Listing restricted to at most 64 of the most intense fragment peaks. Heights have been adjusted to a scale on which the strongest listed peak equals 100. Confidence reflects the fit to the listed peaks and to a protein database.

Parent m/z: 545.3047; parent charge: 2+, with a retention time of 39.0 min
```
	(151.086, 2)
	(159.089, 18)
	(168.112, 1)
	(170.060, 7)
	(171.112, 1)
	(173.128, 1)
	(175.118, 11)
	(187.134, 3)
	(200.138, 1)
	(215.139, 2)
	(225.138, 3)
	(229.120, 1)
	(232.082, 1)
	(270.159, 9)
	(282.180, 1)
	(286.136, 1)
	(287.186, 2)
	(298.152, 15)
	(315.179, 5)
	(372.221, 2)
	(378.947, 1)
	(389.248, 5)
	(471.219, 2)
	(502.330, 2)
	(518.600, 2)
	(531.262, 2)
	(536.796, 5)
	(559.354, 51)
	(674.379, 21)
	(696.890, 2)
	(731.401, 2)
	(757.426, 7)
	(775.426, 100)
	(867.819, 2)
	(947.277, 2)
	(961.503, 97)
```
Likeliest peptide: KWTDGLTLR, probability 99%
Modified residues: none
Elemental formula: C49H80N14O14
Explained intensity: 89%
Cleavages seen: 7 of 8
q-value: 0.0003
Precursor neutral mass: 1088.595 Da
Fragment assignments:
```
	(151.086, 2) "?"
	(159.089, 18) "W immonium"
	(168.112, 1) "?"
	(170.060, 7) "?"
	(171.112, 1) "GL internal"
	(173.128, 1) "?"
	(175.118, 11) "y1+"
	(187.134, 3) "?"
	(200.138, 1) "?"
	(215.139, 2) "LT internal"
	(225.138, 3) "?"
	(229.120, 1) "?"
	(232.082, 1) "?"
	(270.159, 9) "?"
	(282.180, 1) "?"
	(286.136, 1) "DGL internal"
	(287.186, 2) "a2+"
	(298.152, 15) "b2-NH3+"
	(315.179, 5) "b2+"
	(372.221, 2) "y3-NH3+"
	(378.947, 1) "?"
	(389.248, 5) "y3+"
	(471.219, 2) "?"
	(502.330, 2) "y4+"
	(518.600, 2) "?"
	(531.262, 2) "?"
	(536.796, 5) "parent-NH3++"
	(559.354, 51) "y5+"
	(674.379, 21) "y6+"
	(696.890, 2) "?"
	(731.401, 2) "?"
	(757.426, 7) "y7-H2O+"
	(775.426, 100) "y7+"
	(867.819, 2) "?"
	(947.277, 2) "?"
	(961.503, 97) "y8+"
```

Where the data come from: Sampled organism(s): Arabidopsis thaliana. The study maps the protein interaction landscape of the plant SnRK1 kinase complex in Arabidopsis. This part holds affinity purification–mass spectrometry runs of GSrhino-tagged SnRK1 subunits and interactors, expressed in cell cultures or seedlings, with some experiments using DSP cross-linking or digitonin. Digested with trypsin.